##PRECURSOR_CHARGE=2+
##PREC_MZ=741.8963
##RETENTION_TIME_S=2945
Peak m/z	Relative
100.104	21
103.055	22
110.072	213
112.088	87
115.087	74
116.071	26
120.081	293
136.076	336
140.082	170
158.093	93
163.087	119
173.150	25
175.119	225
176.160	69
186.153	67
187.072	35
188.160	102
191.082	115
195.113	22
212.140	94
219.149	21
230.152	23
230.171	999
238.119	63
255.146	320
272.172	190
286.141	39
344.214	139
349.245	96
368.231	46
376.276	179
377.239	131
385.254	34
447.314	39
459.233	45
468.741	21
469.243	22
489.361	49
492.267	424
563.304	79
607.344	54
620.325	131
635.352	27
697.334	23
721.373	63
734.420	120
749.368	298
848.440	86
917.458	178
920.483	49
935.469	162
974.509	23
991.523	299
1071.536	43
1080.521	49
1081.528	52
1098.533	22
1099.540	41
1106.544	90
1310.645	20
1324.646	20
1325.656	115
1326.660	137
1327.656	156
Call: [TMT6plex]-FDAGEVSYLPR
Estimated confidence: confident, 99%
Calculated monoisotopic mass: 1481.7717 Da | Error: +4.3 ppm | Share of listed intensity explained: 68% | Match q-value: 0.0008 | Source protein: Myogenesis-regulating glycosidase (Myorg, Q69ZQ1) | Organism: Mus musculus | Observed mass: 1481.778 Da | Order taken from the database: none
Fragment assignments: imm. R-17 = 112.088, imm. F = 120.081, imm. Y = 136.076, y1-17 = 158.093, y1 = 175.119, DA internal = 187.072, whole tag = 230.171, y2-17 = 255.146, y2 = 272.172, GEV internal = 286.141, a1 = 349.245, y3-17 = 368.231, b1 = 377.239, y3 = 385.254, b2 = 492.267, b3 = 563.304, b4 = 620.325, y5 = 635.352, a5 = 721.373, y6 = 734.420, b5 = 749.368, b6 = 848.440, b7-18 = 917.458, y8 = 920.483, b7 = 935.469, y9 = 991.523, b8-18 = 1080.521, b8-18 M+1 = 1081.528, b8 = 1098.533, y10 = 1106.544

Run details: The sample is from Mus musculus. Sample conditions: strain: C57BL/6 background; material: tibialis anterior muscle; health: mixed: healthy and Duchenne muscular dystrophy models; multiplexed genotypes: wild type, mdx, mdx52 (3 mice each); fraction: IEF fraction 33. Proteolysis: trypsin. Acquisition details: instrument Q Exactive, fragmentation HCD.